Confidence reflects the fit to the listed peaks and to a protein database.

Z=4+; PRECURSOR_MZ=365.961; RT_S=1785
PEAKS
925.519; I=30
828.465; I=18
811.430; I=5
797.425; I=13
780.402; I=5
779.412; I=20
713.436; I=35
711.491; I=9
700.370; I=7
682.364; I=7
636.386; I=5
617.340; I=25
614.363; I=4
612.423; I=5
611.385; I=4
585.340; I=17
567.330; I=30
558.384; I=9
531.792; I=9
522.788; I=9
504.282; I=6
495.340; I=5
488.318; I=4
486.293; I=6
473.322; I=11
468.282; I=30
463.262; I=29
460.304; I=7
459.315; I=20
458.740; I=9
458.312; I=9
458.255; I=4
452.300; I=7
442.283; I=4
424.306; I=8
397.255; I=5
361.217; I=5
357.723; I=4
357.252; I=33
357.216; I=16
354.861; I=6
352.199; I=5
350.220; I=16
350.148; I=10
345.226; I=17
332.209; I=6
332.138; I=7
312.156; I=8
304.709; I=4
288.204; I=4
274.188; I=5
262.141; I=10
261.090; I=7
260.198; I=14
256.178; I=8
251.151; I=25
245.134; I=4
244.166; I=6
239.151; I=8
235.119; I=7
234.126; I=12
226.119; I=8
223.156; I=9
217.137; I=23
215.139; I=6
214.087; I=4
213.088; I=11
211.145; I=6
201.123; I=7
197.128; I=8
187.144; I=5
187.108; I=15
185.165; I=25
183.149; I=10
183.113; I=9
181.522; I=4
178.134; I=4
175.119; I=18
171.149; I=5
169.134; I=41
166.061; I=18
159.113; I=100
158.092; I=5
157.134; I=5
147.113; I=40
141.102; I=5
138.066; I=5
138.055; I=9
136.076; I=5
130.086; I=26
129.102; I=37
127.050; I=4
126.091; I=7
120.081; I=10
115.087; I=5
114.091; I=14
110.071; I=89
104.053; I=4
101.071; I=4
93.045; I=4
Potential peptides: {"SVVIHPDVRPVDK": 0.99}
Modified residues: none
Elemental formula: C65H109N19O19
Matched intensity: 40%
Protein: Dihydropteroate synthase (TGME49_259550, A0A125YMN5)
Residues whose order the peaks leave open: S1-V2, V3-I4, P10-V11
Fragment matches:
* 159.113 = a2
* 110.071 = immonium H
* 147.113 = y1
* 129.102 = y1-H2O
* 713.436 = y6
* 925.519 = y8
* 463.262 = y8^2
* 130.086 = y1-NH3
* 828.465 = y7
* 357.216 = y6^2
* 350.220 = internal VIH
* 187.108 = b2
* 350.148 = internal HPD
* 262.141 = y2
* 522.788 = y9-H2O^2
* 531.792 = y9^2
* 312.156 = internal PDV
* 452.300 = internal VRPV
* 354.861 = y9^3
* 811.430 = y7-NH3
* 614.363 = y5
* 458.255 = y4

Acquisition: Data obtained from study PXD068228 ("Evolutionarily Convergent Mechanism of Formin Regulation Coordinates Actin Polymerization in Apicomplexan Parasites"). The biological source of the sample is Toxoplasma gondii ME49. The sample: strain: ME49; extract: in-gel tryptic digest. The peptides come from proteins digested with trypsin. Run on Orbitrap Eclipse.